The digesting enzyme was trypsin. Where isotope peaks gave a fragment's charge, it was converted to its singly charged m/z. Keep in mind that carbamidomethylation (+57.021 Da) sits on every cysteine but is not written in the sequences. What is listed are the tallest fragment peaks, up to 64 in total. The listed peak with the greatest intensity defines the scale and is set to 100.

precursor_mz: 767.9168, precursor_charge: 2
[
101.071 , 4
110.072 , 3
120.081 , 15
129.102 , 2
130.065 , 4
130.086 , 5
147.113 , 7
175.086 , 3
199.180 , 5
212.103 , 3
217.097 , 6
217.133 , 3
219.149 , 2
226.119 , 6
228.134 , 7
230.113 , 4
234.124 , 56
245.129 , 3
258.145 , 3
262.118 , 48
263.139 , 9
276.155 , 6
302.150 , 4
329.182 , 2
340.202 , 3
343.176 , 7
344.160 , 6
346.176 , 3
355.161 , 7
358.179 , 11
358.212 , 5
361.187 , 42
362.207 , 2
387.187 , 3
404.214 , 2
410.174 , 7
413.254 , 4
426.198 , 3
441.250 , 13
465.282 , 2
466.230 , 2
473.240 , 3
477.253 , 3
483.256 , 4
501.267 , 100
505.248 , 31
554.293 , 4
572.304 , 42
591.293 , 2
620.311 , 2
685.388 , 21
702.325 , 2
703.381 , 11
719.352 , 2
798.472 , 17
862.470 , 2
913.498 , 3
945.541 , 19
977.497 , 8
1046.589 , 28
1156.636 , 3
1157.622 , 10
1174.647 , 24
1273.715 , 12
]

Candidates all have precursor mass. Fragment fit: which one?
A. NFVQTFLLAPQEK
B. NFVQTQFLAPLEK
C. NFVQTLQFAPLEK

The answer is A. Matches (b and y ions) = 13 for A, 8 for B and 9 for C.

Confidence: 99%
Assignments: 501.267 (y4); 234.124 (a2); 262.118 (b2); 572.304 (y5); 361.187 (b3); 1046.589 (y9); 1174.647 (y10); 685.388 (y6); 945.541 (y8); 798.472 (y7); 120.081 (imm F); 1273.715 (y11); 1157.622 (y10-NH3); 355.161 (int. PQE); 228.134 (int. VQ); 343.176 (b3-H2O); 147.113 (y1); 276.155 (y2); 344.160 (b3-NH3); 226.119 (int. PQ); 130.086 (y1-NH3); 554.293 (y5-H2O); 483.256 (y4-H2O); 101.071 (imm Q); 230.113 (int. QT); 426.198 (int. APQE); 258.145 (y2-H2O); 387.187 (y3-NH3); 1156.636 (y10-H2O); 212.103 (int. QT-H2O); 362.207 (int. TFL); 129.102 (y1-H2O); 329.182 (int. VQT); 404.214 (y3); 719.352 (b6-H2O)